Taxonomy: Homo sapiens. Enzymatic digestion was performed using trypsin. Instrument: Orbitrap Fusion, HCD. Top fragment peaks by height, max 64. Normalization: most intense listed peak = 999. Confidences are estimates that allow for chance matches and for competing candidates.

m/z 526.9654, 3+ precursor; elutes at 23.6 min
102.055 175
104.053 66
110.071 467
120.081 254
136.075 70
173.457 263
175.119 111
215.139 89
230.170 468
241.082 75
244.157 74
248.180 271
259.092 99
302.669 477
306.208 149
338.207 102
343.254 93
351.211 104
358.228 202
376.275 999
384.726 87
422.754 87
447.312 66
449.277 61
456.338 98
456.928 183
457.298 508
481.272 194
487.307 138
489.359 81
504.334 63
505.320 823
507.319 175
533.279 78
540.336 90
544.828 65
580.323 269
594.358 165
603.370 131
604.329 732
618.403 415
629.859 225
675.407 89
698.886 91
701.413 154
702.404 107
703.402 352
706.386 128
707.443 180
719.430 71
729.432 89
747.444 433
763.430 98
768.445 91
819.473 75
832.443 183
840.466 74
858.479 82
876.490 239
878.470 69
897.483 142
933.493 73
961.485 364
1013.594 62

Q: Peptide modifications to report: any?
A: Yes, the peptide has a TMT 6/10/11-plex tag on the N-terminus, oxidation on M3 and a TMT 6/10/11-plex tag on K9.

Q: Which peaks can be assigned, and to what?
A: y(1) +K[TMT6plex] 376.275; y(2) +E 505.320; y(3) +L 618.403; y(4) +E 747.444; y(5) +E 876.490; b(1) +[TMT6plex]-I 343.254; b(2) +N 457.298; b(3) +M[Oxidation] 604.329; b(4) +V 703.402; b(5) +E 832.443; b(6) +E 961.485; y(2)-H2O 487.307; y(2)-H2O²⁺ 244.157; y(4)-H2O 729.432; y(5)-H2O 858.479; b(3)-CH4SO 540.336; b(5)-CH4SO 768.445; b(6)-CH4SO 897.483; a(4) 675.407; a(6) 933.493; internal EE-H2O 241.082; internal EE 259.092; immonium E 102.055; immonium M 104.053; cleaved tag 230.170

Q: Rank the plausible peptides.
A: [TMT6plex]-INM[Oxidation]VEELEK[TMT6plex] - 99%

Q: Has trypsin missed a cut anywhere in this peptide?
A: There are none.